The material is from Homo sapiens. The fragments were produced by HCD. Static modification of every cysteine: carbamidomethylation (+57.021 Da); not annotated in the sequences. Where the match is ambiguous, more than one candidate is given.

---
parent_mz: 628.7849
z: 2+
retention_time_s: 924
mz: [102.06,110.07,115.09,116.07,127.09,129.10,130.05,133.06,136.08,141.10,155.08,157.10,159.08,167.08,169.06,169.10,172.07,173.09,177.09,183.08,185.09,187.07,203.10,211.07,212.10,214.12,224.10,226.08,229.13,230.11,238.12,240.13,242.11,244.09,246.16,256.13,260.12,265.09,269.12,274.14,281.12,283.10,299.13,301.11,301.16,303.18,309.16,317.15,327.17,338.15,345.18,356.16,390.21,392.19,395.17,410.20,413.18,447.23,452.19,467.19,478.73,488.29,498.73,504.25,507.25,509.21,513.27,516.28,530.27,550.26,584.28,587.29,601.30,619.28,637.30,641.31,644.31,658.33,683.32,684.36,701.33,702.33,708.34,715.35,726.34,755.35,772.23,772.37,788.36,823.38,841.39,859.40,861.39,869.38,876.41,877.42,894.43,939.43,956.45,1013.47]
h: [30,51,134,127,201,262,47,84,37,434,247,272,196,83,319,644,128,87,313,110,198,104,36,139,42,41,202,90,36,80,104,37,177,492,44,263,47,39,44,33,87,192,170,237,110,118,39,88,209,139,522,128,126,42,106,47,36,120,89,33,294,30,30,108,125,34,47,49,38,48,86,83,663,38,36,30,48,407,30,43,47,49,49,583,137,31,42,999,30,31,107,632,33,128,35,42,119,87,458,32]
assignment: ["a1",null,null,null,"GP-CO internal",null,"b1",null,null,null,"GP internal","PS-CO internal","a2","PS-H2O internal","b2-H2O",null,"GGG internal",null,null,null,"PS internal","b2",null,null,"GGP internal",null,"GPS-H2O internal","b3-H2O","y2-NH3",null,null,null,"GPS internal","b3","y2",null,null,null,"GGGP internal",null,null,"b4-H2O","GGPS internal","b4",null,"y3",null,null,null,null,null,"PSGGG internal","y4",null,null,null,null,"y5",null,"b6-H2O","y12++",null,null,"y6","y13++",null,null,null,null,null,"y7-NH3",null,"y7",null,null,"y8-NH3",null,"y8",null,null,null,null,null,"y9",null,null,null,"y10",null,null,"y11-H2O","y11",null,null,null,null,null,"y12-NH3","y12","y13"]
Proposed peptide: [Acetyl]-SGGGPSGGGPGGSGRA
Confidence in the match: 0.99
PTMs: acetylation on the N-terminus
Error: +0.9 ppm
Explained intensity: 59%
Cleavages seen: 14 of 15
Neutral mass: 1255.555 Da
Residues the ladder does not order: R15-A16